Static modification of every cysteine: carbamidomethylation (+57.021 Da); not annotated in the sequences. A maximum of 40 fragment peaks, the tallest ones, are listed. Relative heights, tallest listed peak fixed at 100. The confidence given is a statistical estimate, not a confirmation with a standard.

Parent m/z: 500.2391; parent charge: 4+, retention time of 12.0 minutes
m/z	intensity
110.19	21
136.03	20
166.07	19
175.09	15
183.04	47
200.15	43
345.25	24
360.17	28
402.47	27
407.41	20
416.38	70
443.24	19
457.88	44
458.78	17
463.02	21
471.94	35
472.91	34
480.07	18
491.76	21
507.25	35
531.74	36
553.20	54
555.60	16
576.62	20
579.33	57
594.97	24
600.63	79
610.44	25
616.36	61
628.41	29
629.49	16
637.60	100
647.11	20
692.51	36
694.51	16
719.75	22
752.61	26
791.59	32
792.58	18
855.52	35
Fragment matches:
  175.09 y1
  360.17 y3
  507.25 y4
  692.51 y6
  600.63 y16³⁺
  200.15 b2
  553.20 y9²⁺ or y14³⁺
  855.52 y7 or b16²⁺
  110.19 imm(H)
  136.03 imm(Y)
Ranked matches:
* AQAAHQQASHLYGQM[Oxidation]ANR (probable, 90%)
Formula: C82H128N30O27S; Precursor mass error: -0.6 ppm; Share of listed intensity explained: 28%; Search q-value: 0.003; Stretches of unproven order: A1-Q2, A3-Y12, G13-Q14, A16-N17

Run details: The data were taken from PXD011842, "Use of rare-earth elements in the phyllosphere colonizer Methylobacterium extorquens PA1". Species: Methylorubrum extorquens PA1. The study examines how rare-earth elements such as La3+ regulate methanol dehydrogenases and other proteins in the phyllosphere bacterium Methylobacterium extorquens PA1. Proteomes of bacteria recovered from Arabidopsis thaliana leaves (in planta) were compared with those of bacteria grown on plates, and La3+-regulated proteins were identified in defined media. Peptides were produced with trypsin as the protease. For these measurements the instrument was Orbitrap Fusion and fragmentation was done by HCD. Low-resolution MS/MS; allow 0.5 m/z on fragment masses.